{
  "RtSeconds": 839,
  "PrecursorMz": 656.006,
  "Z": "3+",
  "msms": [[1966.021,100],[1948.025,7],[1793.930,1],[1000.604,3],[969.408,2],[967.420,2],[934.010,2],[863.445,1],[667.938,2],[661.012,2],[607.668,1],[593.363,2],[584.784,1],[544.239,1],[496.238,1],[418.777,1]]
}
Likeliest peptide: TAAAVHDDADQKIIKQLE
Confidence: low, 60%
Fragment ions:
| m/z | ion |
|---|---|
| 1793.93 | y16 |
| 967.42 | b10 |
| 1966.02 | precursor |

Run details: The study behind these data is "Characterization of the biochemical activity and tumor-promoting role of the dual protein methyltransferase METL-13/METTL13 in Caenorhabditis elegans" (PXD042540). Biological source: Caenorhabditis elegans. The study tests whether the C. elegans METTL13 ortholog METL-13 methylates elongation factor EEF-1A at the N-terminal G2 and at K55, as the human enzyme does. EEF-1A was enriched from wild-type and metl-13(tm6870) mutant worm extracts, and its methylation was measured by LC-MS/MS. Mixed-stage worm extracts; EEF-1A enriched on strong cation exchange spin columns, gel band (~50 kDa) excised, in-gel chymotrypsin or Glu-C digestion, C18 desalting; nanoLC-MS/MS on Q Exactive or timsTOF Pro. The enzyme used for digestion was Glu-C.